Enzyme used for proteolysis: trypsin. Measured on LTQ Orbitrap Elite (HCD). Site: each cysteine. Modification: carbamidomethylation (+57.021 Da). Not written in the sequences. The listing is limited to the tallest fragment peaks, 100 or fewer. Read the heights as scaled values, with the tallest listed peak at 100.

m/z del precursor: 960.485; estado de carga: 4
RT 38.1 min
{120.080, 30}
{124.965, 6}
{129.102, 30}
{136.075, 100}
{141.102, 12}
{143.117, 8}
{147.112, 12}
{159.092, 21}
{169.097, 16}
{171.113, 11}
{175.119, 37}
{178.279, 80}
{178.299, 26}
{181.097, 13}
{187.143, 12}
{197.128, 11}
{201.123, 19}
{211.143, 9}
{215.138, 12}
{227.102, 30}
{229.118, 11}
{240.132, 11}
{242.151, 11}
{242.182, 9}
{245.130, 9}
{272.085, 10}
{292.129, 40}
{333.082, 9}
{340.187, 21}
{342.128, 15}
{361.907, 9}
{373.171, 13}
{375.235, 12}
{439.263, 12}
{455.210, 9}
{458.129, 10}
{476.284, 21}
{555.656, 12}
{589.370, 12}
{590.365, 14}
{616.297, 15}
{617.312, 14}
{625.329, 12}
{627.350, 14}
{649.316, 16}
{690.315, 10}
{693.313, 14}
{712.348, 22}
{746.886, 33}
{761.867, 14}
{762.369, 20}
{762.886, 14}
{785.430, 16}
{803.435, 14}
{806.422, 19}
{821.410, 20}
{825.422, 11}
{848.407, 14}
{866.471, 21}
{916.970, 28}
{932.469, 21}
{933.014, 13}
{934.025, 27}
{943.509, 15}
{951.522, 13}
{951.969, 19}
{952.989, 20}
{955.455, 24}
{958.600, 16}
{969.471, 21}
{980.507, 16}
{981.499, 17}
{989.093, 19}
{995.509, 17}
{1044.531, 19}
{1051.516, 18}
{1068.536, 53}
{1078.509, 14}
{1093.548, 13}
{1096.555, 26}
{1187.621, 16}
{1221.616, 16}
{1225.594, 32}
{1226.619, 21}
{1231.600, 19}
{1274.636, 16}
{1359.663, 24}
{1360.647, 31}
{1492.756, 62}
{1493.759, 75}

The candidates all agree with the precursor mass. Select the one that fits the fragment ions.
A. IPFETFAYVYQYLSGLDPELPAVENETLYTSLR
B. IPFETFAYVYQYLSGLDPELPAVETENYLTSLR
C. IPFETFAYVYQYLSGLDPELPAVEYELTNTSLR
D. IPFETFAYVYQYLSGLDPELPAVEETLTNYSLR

Answer: B
The b and y ion matches total 14 for A, 16 for B, 14 for C and 14 for D.

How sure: very strong
Peak assignments: 175.119 (y1 +R) | 375.235 (y3 +SL) | 476.284 (y4 +T) | 589.370 (y5 +L) | 866.471 (y7 +NY) | 995.509 (y8 +E) | 1096.555 (y9 +T) | 1225.594 (y10 +E) | 1492.756 (y13 +PAV) | 746.886 (y13++) | 803.435 (y14++ +L) | 211.143 (b2 +IP) | 969.471 (b8) | 1068.536 (b9 +V) | 1231.600 (b10 +Y) | 1359.663 (b11 +Q) | 1093.548 (y20-H2O++) | 340.187 (internal PEL) | 342.128 (internal DPE) | 373.171 (internal SGLD) | 455.210 (internal LDPE) | 120.080 (immonium F) | 136.075 (immonium Y) | 1493.759 (y13 iso1)